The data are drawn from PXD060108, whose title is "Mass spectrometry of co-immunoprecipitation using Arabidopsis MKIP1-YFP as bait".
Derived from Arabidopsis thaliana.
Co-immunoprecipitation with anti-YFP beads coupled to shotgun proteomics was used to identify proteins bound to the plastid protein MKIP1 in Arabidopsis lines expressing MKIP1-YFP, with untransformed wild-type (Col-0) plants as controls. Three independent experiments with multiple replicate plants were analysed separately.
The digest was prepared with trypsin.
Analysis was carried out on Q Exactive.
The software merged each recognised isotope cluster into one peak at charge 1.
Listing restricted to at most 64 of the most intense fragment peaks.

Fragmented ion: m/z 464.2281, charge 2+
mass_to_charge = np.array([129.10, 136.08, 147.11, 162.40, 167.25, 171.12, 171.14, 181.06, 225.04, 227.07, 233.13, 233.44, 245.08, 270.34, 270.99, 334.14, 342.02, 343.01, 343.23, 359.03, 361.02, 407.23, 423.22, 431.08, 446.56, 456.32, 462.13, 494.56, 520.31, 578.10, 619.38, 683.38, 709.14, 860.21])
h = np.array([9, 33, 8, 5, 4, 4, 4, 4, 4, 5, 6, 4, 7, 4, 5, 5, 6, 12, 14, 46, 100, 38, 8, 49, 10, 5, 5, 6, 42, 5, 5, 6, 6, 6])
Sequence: EDYLM[Oxidation]IK
Estimated probability: 0.98
Precursor error: -0.3 ppm
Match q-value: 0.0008
Measured neutral mass: 926.442 Da
Order not fixed by the main ion series: E1-D2, M5-I6
Annotated peaks: 129.10 is y1-H2O, 136.08 is imm. Y, 147.11 is y1, 227.07 is b2-H2O, 245.08 is b2, 343.23 is y3-CH4SO, 407.23 is y3, 456.32 is y4-CH4SO, 520.31 is y4, 619.38 is y5-CH4SO, 683.38 is y5